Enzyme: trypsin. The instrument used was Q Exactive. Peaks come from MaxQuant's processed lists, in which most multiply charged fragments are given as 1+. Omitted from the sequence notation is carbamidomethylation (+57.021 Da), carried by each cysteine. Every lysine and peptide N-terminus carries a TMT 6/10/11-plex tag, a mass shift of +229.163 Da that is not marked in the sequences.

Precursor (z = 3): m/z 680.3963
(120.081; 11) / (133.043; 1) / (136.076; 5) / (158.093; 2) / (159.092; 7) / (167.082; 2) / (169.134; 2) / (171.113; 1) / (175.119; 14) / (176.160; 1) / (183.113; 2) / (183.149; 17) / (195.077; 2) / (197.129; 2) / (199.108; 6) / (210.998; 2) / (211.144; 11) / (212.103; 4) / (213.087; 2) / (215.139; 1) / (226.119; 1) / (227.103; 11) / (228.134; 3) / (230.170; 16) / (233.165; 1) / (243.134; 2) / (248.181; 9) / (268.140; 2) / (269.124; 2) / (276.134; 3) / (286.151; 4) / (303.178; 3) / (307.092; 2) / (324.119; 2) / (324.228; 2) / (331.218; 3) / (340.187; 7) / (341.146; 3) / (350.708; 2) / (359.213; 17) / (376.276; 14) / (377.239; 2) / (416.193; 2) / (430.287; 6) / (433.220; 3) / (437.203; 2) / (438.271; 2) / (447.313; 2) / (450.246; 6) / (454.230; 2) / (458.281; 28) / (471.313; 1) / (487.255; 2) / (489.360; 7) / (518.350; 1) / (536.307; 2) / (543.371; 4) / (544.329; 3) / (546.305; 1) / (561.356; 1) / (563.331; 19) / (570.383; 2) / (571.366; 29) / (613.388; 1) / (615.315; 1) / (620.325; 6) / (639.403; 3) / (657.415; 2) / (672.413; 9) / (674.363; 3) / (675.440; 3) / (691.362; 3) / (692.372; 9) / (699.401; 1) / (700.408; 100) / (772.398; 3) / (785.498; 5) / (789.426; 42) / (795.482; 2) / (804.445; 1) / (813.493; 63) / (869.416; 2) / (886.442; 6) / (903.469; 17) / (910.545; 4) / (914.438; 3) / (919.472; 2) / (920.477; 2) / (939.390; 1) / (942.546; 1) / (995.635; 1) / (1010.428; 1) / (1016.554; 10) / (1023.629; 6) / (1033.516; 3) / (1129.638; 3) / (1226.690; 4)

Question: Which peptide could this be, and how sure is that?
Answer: EVIELPLLNPELFQR [0.99]

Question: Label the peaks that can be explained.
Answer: 700.408 b4 | 813.493 b5 | 789.426 y6 | 571.366 b3 | 458.281 b2 | 563.331 y4 | 359.213 b1 | 903.469 y7 | 183.149 internal LP-CO | 230.170 whole tag | 175.119 y1 | 211.144 internal LP | 227.103 internal PE | 120.081 imm F | 1016.554 y8 | 672.413 a4 | 692.372 y5 | 340.187 internal ELP | 1023.629 b7 | 430.287 a2 | 886.442 y7-NH3 | 450.246 y3 | 199.108 internal PE-CO | 785.498 a5 | 910.545 b6 | 286.151 y2-NH3 | 1226.690 y10 | 543.371 a3 | 212.103 internal NP | 303.178 y2 | 772.398 y6-NH3 | 433.220 y3-NH3 | 276.134 internal FQ | 331.218 a1 | 341.146 internal NPE | 674.363 y5-H2O | 1129.638 y9 | 228.134 internal LN | 324.228 internal LPL | 795.482 b5-H2O | 487.255 internal PELF | 438.271 internal PLLN | 454.230 internal LNPE | 158.093 y1-NH3 | 243.134 internal IE | 215.139 internal IE-CO | 546.305 y4-NH3 | 615.315 internal PELFQ | 995.635 a7

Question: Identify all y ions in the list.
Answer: y1, y2, y3, y4, y5, y6, y7, y8, y9 and y10.

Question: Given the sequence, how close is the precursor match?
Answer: The mass error is +0.2 ppm, as the calculated m/z is 680.3961.